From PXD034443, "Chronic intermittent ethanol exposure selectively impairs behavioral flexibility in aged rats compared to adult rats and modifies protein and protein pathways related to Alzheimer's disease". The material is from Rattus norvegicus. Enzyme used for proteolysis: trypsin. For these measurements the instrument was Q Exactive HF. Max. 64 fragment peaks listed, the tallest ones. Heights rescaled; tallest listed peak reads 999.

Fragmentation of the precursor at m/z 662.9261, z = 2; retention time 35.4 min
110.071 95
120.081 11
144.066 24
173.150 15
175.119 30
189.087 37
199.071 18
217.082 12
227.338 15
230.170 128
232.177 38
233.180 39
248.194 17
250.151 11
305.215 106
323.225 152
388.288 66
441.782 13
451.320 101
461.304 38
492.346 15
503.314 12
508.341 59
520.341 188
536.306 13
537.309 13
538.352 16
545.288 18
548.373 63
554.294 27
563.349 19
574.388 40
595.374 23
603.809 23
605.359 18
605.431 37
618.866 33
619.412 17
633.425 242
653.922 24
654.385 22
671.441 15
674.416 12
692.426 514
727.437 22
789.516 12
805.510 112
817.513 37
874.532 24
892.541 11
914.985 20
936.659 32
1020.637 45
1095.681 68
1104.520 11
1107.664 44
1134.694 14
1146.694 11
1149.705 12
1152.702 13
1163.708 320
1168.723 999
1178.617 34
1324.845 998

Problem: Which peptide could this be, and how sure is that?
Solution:
1. SK(tmtpro)LPSGK(tmtpro), almost certain

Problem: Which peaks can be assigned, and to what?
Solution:
tag ion: 305.215
y1+: 451.320
a2+: 492.346
b2-NH3+: 503.314
y2+: 508.341
b2+: 520.341
y3+: 595.374
a3+: 605.431
y6++: 619.412
b3+: 633.425
precursor-H2O++: 653.922
y4-H2O+: 674.416
y4+: 692.426
a5+: 789.516
y5+: 805.510
b5+: 817.513
b6+: 874.532
precursor+: 1324.845

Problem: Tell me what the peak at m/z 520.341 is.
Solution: Assignment for m/z 520.341: b2+, i.e. the first 2 residues (SK), charge 1+.

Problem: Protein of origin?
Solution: Cytoplasmic dynein 1 light intermediate chain 2 (Dync1li2, Q62698), residues 49 to 55 (other genes whose proteins hold it: 1).